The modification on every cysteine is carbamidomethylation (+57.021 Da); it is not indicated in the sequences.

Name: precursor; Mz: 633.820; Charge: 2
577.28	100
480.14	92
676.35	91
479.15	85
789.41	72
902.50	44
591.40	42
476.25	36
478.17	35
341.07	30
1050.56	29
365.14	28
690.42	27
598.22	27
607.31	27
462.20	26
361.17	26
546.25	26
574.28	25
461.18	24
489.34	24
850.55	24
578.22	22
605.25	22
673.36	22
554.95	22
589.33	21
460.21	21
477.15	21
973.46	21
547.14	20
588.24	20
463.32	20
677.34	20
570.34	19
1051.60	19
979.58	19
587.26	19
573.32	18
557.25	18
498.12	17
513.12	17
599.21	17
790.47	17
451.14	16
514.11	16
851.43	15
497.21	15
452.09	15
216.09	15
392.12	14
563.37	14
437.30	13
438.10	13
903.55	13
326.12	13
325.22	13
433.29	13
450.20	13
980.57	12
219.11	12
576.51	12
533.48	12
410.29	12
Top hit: SNYLLVTEDGR, probability 98%
Elemental formula: C54H87N15O20; Explained intensity: 42%; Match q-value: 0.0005; Taxon: Trypanosoma cruzi; Neutral mass: 1265.625 Da; Order not shown by the fragments: S1-N2, E8-R11
Peak labels: b3 = 365.14 | a4 = 450.20 | b4-H2O = 460.21 | b4-NH3 = 461.18 | y4 = 476.25 | b4 = 478.17 | y9++ = 533.48 | a5 = 563.37 | b5-H2O = 573.32 | b5-NH3 = 574.28 | y5 = 577.28 | y5 isotope = 578.22 | b5 = 591.40 | b6-NH3 = 673.36 | y6 = 676.35 | y6 isotope = 677.34 | b6 = 690.42 | y7 = 789.41 | y7 isotope = 790.47 | y8 = 902.50 | y8 isotope = 903.55

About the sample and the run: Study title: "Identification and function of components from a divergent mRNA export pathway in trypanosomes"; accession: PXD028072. The sample was sourced from Trypanosoma cruzi Dm28c. Sample conditions: strain: Dm28c; treatment: pull-down bait TceIF4AIII. The sample was digested using trypsin. Instrument of acquisition: LTQ Orbitrap XL ETD. Fragment tolerance: 0.5 m/z.